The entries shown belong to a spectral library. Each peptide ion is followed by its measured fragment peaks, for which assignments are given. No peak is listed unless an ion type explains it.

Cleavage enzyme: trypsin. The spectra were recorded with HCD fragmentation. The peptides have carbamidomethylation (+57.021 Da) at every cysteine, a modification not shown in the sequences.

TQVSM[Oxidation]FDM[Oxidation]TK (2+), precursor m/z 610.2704
-----
- 230.113  100 b2+
- 827.359  45 y7-CH4SO+
- 926.424  42 y8-CH4SO+
- 990.427  28 y8+
- 891.364  26 y7+
- 187.107  19 int VS
- 657.290  17 y5+
- 147.112  10 y1+
- 329.182  10 b3+
- 510.223  9 y4+
- 202.118  8 a2+
- 740.326  8 y6-CH4SO+
- 593.292  5 y5-CH4SO+
- 212.102  4 b2-H2O+
- 248.161  4 y2+
- 395.195  4 y3+
- 446.225  3 y4-CH4SO+
- 230.147  2 y2-H2O+
-----
Probability correct: 99%

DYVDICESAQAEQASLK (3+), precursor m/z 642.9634
-----
- 251.102  100 a2+
- 746.404  45 y7+
- 279.097  41 b2+
- 874.462  21 y8+
- 493.191  20 b4+
- 675.368  19 y6+
- 1032.529  19 y10+
- 857.437  18 y8-NH3+
- 290.080  16 int CE
- 418.267  15 y4+
- 147.113  15 y1+
- 201.123  14 y4-NH3++
- 546.326  13 y5+
- 945.495  13 y9+
- 347.228  12 y3+
- 378.162  10 b3+
- 377.113  8 int CES
-----
Probability correct: 99%

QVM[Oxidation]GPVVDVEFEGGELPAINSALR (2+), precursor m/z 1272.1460
-----
- 841.489  100 y8+
- 1816.906  62 y17+
- 1197.657  61 y12+
- 1602.816  51 y15+
- 1473.767  47 y14+
- 611.286  38 b6-NH3+
- 1701.884  32 y16+
- 1915.981  31 y18+
- 1326.700  30 y13+
- 415.165  29 b4-NH3+
- 954.574  29 y9+
- 560.316  28 y5+
- 2170.115  25 y21+ isotope
- 710.352  20 b7-NH3+
- 358.141  18 b3-NH3+
- 2169.125  16 y21+
- 1140.641  15 y11+
- 727.379  13 b7+
- 673.396  12 y6+
- 411.224  11 int PVVD
- 512.217  11 b5-NH3+
- 401.184  10 int VM[Oxidation]GP
- 825.378  10 b8-NH3+
- 228.133  9 b2+
- 375.170  9 b3+
- 175.119  9 y1+
- 2112.102  9 y20+
- 628.311  9 b6+
- 1799.891  9 y17-NH3+
- 357.157  8 b3-H2O+
-----
Probability correct: 99%

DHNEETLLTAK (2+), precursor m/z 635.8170
-----
- 253.093  100 b2+
- 147.112  46 y1+
- 1018.544  39 y9+
- 319.197  30 y3+
- 218.150  27 y2+
- 225.098  26 a2+
- 821.347  19 b7-H2O+
- 626.812  18 parent-H2O++
- 708.265  11 b6-H2O+
- 726.266  11 b6+
- 432.282  11 y4+
- 839.352  11 b7+
- 952.446  10 b8+
-----
Probability correct: 99%